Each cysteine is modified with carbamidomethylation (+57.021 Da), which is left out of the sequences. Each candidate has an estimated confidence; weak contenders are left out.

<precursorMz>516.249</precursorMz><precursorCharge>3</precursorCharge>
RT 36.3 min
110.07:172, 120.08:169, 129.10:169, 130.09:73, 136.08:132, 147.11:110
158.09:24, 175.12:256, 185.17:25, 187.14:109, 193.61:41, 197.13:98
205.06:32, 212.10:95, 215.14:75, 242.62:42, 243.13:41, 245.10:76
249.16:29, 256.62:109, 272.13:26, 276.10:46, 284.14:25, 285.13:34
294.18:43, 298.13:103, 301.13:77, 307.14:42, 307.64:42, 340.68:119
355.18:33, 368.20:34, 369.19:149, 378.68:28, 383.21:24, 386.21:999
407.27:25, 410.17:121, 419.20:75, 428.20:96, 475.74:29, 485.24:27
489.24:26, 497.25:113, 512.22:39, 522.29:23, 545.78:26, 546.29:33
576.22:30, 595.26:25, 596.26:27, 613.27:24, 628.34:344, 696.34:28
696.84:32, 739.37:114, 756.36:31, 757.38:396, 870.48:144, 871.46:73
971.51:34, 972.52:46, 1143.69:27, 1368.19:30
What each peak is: 175.12 = y1; 386.21 = y3; 193.61 = y3^2; 628.34 = y5; 757.38 = y6; 971.51 = y8; 205.06 = b2; 276.10 = b3; 576.22 = b5; 158.09 = y1-NH3; 272.13 = y2-NH3; 368.20 = y3-H2O; 369.19 = y3-NH3; 497.25 = y4-H2O; 739.37 = y6-H2O; 212.10 = b3-CH4SO; 512.22 = b5-CH4SO; 613.27 = b6-CH4SO; 187.14 = internal TI-CO; 197.13 = internal TI-H2O; 215.14 = internal TI; 243.13 = internal IE; 301.13 = internal YH; 110.07 = imm(H); 136.08 = imm(Y)
Plausible peptides:
1. M[Oxidation]GAYHTIELEPNR (99%)
Chemical formula: C66H103N19O22S
Monoisotopic mass: 1545.7246 Da
Share of listed intensity explained: 61%
Protein's organism: Homo sapiens
Precursor neutral mass: 1545.725 Da

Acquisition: Origin (species): Homo sapiens. Digest: trypsin. How were the ions fragmented? By HCD.